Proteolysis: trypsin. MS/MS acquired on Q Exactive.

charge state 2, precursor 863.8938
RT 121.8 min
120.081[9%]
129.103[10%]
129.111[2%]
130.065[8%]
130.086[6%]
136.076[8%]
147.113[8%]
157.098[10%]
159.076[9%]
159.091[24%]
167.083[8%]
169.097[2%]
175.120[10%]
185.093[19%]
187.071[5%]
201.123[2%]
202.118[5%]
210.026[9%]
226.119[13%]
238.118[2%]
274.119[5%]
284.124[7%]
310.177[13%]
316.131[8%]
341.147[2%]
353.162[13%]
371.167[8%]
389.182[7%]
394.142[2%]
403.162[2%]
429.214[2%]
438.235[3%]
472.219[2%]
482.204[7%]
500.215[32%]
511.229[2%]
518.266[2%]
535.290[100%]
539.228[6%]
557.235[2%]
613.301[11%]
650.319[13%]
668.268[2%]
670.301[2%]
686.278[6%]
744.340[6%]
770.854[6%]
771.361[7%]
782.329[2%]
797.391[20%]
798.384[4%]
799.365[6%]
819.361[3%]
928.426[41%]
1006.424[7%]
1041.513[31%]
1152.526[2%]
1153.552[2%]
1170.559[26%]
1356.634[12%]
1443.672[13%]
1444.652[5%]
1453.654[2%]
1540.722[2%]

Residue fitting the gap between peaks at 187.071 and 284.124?
Observed difference: 97.053. Matching residue: proline (P). Residue mass: 97.053.

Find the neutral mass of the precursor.
1725.773 Da, obtained as 2 × (m/z − 1.00728).

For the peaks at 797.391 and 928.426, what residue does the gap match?
A difference of 131.035 is observed; it matches methionine (M), residue mass 131.040.

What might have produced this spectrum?
DAPSWEIMFDPQYK, 99%

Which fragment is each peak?
120.081: imm F; 129.103: y1-H2O; 130.086: y1-NH3; 136.076: imm Y; 147.113: y1; 157.098: int. PS-CO; 159.076: a2; 159.091: imm W; 167.083: int. PS-H2O; 169.097: int. AP; 185.093: int. PS; 187.071: b2; 226.119: int. PQ; 274.119: int. SW; 284.124: b3; 310.177: y2; 316.131: int. WE; 341.147: int. DPQ; 389.182: int. PQY; 394.142: int. MFD; 403.162: int. SWE; 429.214: int. WEI; 438.235: y3; 500.215: int. PSWE; 518.266: y4-NH3; 535.290: y4; 539.228: b5-H2O; 557.235: b5; 613.301: int. PSWEI; 650.319: y5; 668.268: b6-H2O; 670.301: y10-NH3^2+; 686.278: b6; 744.340: int. PSWEIM; 770.854: y12^2+; 771.361: y12^2+ isotope; 797.391: y6; 799.365: b7; 928.426: y7; 1041.513: y8; 1152.526: y9-H2O; 1170.559: y9; 1356.634: y10; 1443.672: y11; 1540.722: y12

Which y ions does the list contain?
y1, y2, y3, y4, y5, y6, y7, y8, y9, y10, y11 and y12.